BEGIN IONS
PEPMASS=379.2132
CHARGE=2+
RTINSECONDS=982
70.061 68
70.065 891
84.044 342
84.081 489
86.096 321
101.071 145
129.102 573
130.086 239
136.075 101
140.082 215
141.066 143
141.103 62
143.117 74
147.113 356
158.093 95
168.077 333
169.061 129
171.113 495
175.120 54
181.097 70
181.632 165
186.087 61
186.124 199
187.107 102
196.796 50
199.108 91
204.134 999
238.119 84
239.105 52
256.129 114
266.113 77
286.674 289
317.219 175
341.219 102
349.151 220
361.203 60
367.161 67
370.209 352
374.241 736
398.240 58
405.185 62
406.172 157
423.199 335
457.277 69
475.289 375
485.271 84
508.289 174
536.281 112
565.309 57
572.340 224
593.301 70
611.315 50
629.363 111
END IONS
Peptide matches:
- QGPTGLGK	0.99
Monoisotopic mass: 756.4130 Da; Mass error: -1.5 ppm; Explained intensity: 83%; Organism: Arabidopsis thaliana
Identified fragments: [(204.13, "y2"), (70.07, "imm(P)"), (374.24, "y4"), (129.10, "y1-H2O"), (171.11, "internal GL"), (84.08, "imm(K-NH3)"), (475.29, "y5"), (147.11, "y1"), (370.21, "precursor-H2O++"), (84.04, "imm(Q-NH3)"), (423.20, "b5-H2O"), (168.08, "b2-H2O"), (86.10, "imm(L/I)"), (286.67, "y6++"), (130.09, "y1-NH3"), (572.34, "y6"), (186.12, "y2-H2O"), (317.22, "y3"), (101.07, "a1"), (169.06, "b2-NH3"), (256.13, "internal GPT"), (536.28, "b6-H2O"), (629.36, "y7"), (187.11, "y2-NH3"), (158.09, "a2"), (199.11, "internal PT"), (238.12, "internal GPT-H2O"), (266.11, "b3-NH3"), (143.12, "internal GL-CO"), (593.30, "b7-H2O"), (181.10, "internal PT-H2O"), (457.28, "y5-H2O"), (367.16, "b4-NH3"), (186.09, "b2"), (611.32, "b7")]

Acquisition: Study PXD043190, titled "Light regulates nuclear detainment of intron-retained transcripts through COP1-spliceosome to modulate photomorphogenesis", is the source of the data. Species sampled: Arabidopsis thaliana. Conditions of this sample: genotype: DCS1 overexpression (YFP tag); treatment: immunoprecipitation bait DCS1 (YFP tag). Proteins were subjected to digestion with trypsin. The instrument was Orbitrap Fusion, and the fragmentation method was HCD.